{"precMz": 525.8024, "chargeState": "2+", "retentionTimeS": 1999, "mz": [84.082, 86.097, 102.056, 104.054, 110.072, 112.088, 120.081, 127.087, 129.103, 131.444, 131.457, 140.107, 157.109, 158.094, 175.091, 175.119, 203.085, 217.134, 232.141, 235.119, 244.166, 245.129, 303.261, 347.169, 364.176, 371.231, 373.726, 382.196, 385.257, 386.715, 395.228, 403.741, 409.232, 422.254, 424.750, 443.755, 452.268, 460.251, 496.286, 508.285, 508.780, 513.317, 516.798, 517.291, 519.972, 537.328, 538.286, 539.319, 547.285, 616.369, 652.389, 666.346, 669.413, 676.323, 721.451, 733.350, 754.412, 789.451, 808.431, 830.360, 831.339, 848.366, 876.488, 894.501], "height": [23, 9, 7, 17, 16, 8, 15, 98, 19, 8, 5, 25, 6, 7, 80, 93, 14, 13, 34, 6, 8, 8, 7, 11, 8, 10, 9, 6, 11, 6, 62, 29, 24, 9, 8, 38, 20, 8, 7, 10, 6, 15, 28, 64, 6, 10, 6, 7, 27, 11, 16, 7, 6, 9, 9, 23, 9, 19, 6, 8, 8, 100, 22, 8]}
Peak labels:
- y1 +R, 175.12
- y3 +PL, 385.26
- y4 +Q, 513.32
- y5 +R, 669.41
- y6 2+ +H, 403.74
- y7 2+ +P, 452.27
- b2 +FP, 245.13
- b4 +HR, 538.29
- b5 +Q, 666.35
- b7 +PL, 876.49
- y1-H2O, 157.11
- y1-NH3, 158.09
- y4-NH3, 496.29
- y5-NH3, 652.39
- y6-NH3, 789.45
- y6-NH3 2+, 395.23
- y7-NH3 2+, 443.76
- b3-H2O, 364.18
- a2, 217.13
- p-H2O 2+, 516.80
- p-NH3 2+, 517.29
- internal PH, 235.12
- imm. L/I, 86.10
- imm. H, 110.07
- imm. R-NH3, 112.09
- imm. F, 120.08
What it could be: {"FPHRQPLR": "very high"}
Calculated mass: 1049.5883 Da | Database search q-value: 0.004 | Protein: Large ribosomal subunit protein mL38 (MRPL38, Q96DV4) | Residues whose order the peaks leave open: P6-L7
Likely also present: AMNGESLDGR/2 at m/z 525.24, with b2 203.09, y2 232.14, y3 347.17, y4 460.25, y5 547.29, y6 676.32, y7 733.35

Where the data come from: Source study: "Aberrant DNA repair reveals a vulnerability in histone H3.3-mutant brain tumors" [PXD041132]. Species: Homo sapiens. Sample details: strain: U2OS; material: cells (histone gel bands from total extract). Digestion protease: trypsin. Instrument: Q Exactive HF, HCD.